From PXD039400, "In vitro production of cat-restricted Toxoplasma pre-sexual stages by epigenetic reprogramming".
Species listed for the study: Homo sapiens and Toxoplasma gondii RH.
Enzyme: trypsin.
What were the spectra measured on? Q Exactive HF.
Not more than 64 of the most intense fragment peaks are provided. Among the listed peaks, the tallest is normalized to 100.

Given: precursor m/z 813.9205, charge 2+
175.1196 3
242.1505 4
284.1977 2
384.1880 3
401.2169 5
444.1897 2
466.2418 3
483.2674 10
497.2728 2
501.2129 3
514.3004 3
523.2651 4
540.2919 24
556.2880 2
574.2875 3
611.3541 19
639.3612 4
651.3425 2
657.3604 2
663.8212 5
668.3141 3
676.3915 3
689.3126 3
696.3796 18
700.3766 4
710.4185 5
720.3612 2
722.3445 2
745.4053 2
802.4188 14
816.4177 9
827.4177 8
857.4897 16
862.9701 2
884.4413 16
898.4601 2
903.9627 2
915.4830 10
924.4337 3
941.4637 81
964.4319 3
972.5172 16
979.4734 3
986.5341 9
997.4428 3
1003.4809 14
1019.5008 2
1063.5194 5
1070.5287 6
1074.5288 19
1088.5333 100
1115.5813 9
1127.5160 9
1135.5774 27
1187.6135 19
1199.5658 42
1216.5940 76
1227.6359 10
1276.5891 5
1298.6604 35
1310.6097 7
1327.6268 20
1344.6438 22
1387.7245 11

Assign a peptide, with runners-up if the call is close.
LSQYYDFVPIPER (prob. 0.90)

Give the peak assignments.
y1 +R 175.1196
y3 +PE 401.2169
y4 +I 514.3004
y5 +P 611.3541
y6 +V 710.4185
y7 +F 857.4897
y8 +D 972.5172
y9 +Y 1135.5774
y3-NH3 384.1880
y4-NH3 497.2728

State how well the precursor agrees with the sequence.
The expected m/z is 813.9118, making the error +10.7 ppm.

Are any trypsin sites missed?
No missed cleavages.

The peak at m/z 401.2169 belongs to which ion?
The peak at m/z 401.2169 is the ion y3, which here means the last 3 residues (PER), charge 1+.